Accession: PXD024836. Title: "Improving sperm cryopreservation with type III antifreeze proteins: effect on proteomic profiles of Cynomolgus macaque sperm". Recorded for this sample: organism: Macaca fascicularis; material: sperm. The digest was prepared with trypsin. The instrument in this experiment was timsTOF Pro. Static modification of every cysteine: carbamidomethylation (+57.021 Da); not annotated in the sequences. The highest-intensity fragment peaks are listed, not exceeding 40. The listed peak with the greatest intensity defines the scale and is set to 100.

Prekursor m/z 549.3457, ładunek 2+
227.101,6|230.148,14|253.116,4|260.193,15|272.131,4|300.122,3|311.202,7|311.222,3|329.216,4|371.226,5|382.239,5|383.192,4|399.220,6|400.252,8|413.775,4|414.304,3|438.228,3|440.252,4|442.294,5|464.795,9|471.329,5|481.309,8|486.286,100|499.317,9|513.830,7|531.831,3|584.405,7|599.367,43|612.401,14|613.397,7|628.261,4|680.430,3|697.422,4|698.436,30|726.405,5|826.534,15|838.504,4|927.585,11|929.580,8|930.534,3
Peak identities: y2+ +LK (260.193); y4+ +PE (486.286); y5+ +I (599.367); y6+ +V (698.436); y7+ +K (826.534); y7++ (413.775); y8+ +T (927.585); y9++ +V (513.830); b4+ (400.252); b5+ +V (499.317); b6+ +I (612.401); b8+ +PE (838.504); y3-H2O+ (371.226); y6-H2O+ (680.430); b4-H2O+ (382.239); b5-H2O+ (481.309); a6+ (584.405); internal PE (227.101); internal TK (230.148); internal VTK-H2O (311.202); internal VTK (329.216)
ID: AVTKVIPELK (confidence 0.99)
Modified residues: none
Elemental formula: C51H92N12O14
Calculated mass: 1096.6856 Da
Precursor error: -8.0 ppm
Explained intensity: 78%
Backbone bonds with an ion: 7 of 9
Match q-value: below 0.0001
Neutral mass: 1096.677 Da